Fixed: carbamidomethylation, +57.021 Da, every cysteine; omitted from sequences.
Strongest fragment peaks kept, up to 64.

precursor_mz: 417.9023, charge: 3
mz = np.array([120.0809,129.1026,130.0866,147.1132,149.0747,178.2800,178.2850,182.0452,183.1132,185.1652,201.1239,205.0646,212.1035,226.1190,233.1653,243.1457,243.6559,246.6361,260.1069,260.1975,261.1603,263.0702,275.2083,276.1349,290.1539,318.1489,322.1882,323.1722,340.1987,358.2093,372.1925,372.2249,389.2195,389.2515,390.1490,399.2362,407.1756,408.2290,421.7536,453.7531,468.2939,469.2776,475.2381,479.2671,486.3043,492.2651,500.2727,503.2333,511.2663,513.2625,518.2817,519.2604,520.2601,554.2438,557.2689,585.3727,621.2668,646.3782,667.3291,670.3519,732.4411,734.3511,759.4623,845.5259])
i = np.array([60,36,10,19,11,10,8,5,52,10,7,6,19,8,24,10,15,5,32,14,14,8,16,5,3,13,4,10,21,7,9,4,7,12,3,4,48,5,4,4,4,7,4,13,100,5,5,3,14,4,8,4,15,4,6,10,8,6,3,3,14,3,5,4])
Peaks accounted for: y1 (147.1132); y2 (275.2083); y3 (389.2515); y4 (486.3043); y4²⁺ (243.6559); y5 (585.3727); y6 (732.4411); y7 (845.5259); b2 (260.1069); b3 (407.1756); b4 (520.2601); b5 (667.3291); y1-H2O (129.1026); y1-NH3 (130.0866); y3-NH3 (372.2249); y4-H2O (468.2939); y4-NH3 (469.2776); y6-NH3²⁺ (358.2093); b3-NH3 (390.1490); b4-NH3 (503.2333); a4 (492.2651); internal PN (212.1035); internal FI-CO (233.1653); internal NK (243.1457); internal FI (261.1603); internal QF (276.1349); internal PNK (340.1987); internal QFI (389.2195); internal FIF (408.2290); F immonium (120.0809)
Matches:
- MQFIFVPNKK, probability 0.99
Formula: C60H94N14O13S
Monoisotopic mass: 1250.6846 Da
Explained intensity: 65%
Cleavages seen: 8 of 9

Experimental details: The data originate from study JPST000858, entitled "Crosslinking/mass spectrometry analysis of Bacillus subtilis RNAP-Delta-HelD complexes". Sample conditions: organism: Bacillus subtilis; material: purified RNA polymerase complex; genotype: RNAP from helD and rpoE (delta) deletion strain; treatment: HelD added; extract: SEC-enriched crosslinked peptides; fraction: SEC fraction 10. Peptides were generated by digestion with trypsin. MS instrument: Orbitrap Fusion Lumos.